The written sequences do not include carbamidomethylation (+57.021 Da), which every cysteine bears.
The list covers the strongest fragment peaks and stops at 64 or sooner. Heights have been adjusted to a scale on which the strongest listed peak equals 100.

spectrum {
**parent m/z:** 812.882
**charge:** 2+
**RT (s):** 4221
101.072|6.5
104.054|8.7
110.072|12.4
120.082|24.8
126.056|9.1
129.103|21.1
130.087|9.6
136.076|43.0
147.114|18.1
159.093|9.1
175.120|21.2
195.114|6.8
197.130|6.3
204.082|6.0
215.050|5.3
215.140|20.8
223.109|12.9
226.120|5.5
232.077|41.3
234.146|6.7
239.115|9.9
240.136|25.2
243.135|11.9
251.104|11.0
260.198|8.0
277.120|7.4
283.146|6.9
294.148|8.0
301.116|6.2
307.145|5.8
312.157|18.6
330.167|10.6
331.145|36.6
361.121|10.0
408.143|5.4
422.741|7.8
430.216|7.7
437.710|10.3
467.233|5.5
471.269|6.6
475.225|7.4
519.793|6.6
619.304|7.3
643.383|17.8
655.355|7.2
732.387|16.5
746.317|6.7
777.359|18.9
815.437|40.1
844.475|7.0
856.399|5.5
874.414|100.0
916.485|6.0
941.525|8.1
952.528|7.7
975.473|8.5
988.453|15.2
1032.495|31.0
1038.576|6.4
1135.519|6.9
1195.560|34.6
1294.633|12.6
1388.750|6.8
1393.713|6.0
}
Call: ACVVYGGADIGQQMR
Conf.: very likely
Modifications: only the fixed ones; Theoretical neutral mass: 1623.7497 Da; Intensity explained: 36%; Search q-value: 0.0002; Protein match: ATP-dependent RNA helicase DED1 (DED1, Q5A4E2); Species: Candida albicans; Measured neutral mass: 1623.749 Da; Stretches of unproven order: G7-D9, G11-M14
Explained peaks:
136.076  imm(Y)
232.077  b2
331.145  b3
1195.560  y11
1032.495  y10
175.120  y1
777.359  y14 2+
732.387  y6
988.453  b10-H2O
1294.633  y12
104.054  imm(M)
975.473  y9
430.216  b4
619.304  y5
101.072  imm(Q)
301.116  internal-GGAD
204.082  a2
1393.713  y13

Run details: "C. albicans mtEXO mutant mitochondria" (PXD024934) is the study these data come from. Organism(s): Candida albicans. Conditions of this sample: material: isolated mitochondria; extract: FASP trypsin digest. Proteins were subjected to digestion with trypsin. The measurements used LTQ Orbitrap Elite as the mass spectrometer and HCD for fragmentation.